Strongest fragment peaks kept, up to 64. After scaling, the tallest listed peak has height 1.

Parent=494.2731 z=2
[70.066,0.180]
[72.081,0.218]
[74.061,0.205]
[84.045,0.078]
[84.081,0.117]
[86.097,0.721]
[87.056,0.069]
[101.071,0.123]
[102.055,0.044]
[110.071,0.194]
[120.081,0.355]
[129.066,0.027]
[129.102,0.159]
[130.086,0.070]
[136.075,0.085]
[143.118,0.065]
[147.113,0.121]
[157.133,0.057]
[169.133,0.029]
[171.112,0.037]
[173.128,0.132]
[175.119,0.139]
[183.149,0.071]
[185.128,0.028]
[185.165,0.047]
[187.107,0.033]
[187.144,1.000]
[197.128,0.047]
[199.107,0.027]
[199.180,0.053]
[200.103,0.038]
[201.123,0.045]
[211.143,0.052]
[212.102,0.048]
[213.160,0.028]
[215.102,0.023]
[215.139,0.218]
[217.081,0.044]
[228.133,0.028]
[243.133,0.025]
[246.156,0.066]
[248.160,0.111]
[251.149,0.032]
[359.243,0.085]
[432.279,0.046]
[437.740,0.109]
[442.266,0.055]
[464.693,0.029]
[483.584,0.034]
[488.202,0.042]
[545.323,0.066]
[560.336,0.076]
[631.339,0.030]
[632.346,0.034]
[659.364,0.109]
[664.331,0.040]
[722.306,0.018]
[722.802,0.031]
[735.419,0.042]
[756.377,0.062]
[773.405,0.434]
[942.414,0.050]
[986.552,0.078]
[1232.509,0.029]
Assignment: TLNNWIAR
Assignment confidence: almost certain
Modifications: none
Formula: C44H70N14O12
Monoisotopic mass: 986.5298 Da
Neutral mass: 986.532 Da
Order not shown by the fragments: T1-L2
Peak assignments:
| m/z | ion |
|---|---|
| 187.144 | a2+ |
| 86.097 | imm(L/I) |
| 773.405 | y6+ |
| 215.139 | b2+ |
| 74.061 | a1+ |
| 175.119 | y1+ |
| 659.364 | y5+ |
| 359.243 | y3+ |
| 87.056 | imm(N) |
| 545.323 | y4+ |
| 246.156 | y2+ |
| 756.377 | y6-NH3+ |
| 157.133 | int(IA-CO) |
| 197.128 | b2-H2O+ |
| 228.133 | int(LN) |
| 185.128 | int(IA) |

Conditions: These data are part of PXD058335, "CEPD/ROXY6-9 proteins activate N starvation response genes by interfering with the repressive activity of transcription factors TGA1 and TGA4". Organism: Arabidopsis thaliana. Experimental condition: strain: Col-0; material: root; treatment: biotin 150 µM, 1 h; extract: streptavidin pull-down of biotinylated proteins. The peptides result from digestion with trypsin. Measurements were performed with Q Exactive HF as the instrument. These are deconvoluted peaks, so an ion of higher charge, the precursor included, can appear at its 1+ m/z.